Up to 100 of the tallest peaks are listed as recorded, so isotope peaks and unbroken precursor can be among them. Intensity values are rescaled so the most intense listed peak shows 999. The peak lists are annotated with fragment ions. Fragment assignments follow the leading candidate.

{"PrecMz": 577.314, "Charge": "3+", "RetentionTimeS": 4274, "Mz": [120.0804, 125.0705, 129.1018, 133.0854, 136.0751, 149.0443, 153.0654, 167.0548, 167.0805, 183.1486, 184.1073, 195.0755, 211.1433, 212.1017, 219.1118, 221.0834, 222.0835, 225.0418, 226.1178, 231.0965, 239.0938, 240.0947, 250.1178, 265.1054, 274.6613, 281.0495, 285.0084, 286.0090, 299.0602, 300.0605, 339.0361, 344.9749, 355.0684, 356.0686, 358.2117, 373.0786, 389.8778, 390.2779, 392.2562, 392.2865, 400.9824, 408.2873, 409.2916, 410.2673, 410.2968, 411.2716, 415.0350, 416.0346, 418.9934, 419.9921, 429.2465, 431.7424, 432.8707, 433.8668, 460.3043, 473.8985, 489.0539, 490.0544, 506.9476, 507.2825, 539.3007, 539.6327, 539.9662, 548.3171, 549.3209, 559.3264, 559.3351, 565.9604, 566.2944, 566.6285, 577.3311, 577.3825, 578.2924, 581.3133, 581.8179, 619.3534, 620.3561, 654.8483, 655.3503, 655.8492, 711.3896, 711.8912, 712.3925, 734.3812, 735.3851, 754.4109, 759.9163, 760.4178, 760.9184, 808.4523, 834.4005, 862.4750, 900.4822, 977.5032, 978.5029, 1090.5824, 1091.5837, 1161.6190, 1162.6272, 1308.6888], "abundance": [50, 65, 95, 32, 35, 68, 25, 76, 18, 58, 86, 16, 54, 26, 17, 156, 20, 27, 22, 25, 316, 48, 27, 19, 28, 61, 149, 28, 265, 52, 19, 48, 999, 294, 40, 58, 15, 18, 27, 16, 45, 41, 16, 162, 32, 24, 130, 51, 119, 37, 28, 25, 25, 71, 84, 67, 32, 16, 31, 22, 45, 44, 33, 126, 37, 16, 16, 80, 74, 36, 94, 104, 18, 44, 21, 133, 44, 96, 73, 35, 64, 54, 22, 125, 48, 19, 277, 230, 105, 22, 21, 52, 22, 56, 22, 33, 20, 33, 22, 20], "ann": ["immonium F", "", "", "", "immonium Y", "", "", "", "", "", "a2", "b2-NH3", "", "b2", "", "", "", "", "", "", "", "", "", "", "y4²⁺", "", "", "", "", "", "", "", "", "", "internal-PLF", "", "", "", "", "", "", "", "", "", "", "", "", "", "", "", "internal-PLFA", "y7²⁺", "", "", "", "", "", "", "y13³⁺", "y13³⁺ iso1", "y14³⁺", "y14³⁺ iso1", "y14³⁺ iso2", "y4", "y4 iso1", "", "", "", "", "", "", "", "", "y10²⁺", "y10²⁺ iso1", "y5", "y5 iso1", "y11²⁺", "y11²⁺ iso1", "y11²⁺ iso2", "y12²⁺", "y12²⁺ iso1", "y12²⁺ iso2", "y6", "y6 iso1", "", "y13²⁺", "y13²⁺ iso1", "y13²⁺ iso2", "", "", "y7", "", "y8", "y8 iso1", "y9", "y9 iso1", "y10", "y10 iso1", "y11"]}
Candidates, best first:
1) NPPLFALDKDAPLRY (confidence 99%)
Mods: none | Molecular formula: C81H124N20O22 | Monoisotopic mass: 1728.9199 Da | Explained intensity: 33% | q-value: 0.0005 | Source protein: Calsyntenin-3 (CLSTN3, Q9BQT9) | Protein positions: 47-61 | Order taken from the database: P12-Y15

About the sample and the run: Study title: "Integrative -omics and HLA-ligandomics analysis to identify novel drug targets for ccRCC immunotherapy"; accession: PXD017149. The origin of the sample is Homo sapiens. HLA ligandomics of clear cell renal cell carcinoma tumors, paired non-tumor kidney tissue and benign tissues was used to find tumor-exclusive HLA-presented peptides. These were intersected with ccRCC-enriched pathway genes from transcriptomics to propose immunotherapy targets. Conditions of this sample: material: tumor tissue; clinical group: clear cell renal cell carcinoma; extract: HLA class II peptides (Tü39 and L243 immunoprecipitation). Protease digestion: not performed. Spectra from LTQ Orbitrap, fragmentation method HCD.